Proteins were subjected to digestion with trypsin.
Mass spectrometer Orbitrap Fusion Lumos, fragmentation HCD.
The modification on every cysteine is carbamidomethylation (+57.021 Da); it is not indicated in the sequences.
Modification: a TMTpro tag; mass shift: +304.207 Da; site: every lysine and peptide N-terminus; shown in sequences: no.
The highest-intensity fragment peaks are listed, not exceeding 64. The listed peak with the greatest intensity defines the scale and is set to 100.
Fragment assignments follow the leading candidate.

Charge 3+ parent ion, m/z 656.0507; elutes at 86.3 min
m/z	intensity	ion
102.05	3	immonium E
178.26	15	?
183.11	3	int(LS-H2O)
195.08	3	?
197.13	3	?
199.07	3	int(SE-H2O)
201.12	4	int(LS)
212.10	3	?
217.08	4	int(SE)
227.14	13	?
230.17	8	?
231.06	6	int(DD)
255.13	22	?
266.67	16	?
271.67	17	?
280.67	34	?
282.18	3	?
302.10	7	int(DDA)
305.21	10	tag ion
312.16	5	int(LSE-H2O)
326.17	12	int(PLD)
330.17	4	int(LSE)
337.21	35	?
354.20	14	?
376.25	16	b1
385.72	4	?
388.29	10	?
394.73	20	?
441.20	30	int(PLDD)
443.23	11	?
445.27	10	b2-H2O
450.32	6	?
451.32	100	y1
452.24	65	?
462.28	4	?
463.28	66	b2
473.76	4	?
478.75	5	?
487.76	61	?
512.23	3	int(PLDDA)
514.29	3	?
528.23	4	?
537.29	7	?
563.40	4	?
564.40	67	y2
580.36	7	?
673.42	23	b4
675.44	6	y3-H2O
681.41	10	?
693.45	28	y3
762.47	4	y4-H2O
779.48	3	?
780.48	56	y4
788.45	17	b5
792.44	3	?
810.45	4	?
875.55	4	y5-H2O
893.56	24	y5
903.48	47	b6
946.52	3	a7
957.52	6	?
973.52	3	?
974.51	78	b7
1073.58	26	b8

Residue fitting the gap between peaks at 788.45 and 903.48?
Here the gap is 115.03, a match for aspartate (D) with its residue mass of 115.03.

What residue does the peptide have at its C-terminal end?
K = lysine.

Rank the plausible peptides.
ASPLDDAVLSELK (near certain)

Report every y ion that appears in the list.
y1, y2, y3, y4 and y5.

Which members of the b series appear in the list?
b1, b2, b4, b5, b6, b7 and b8.

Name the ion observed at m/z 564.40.
Identity of m/z 564.40: y2 - the last 2 residues (LK), charge 1+.

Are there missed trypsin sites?
The peptide contains none.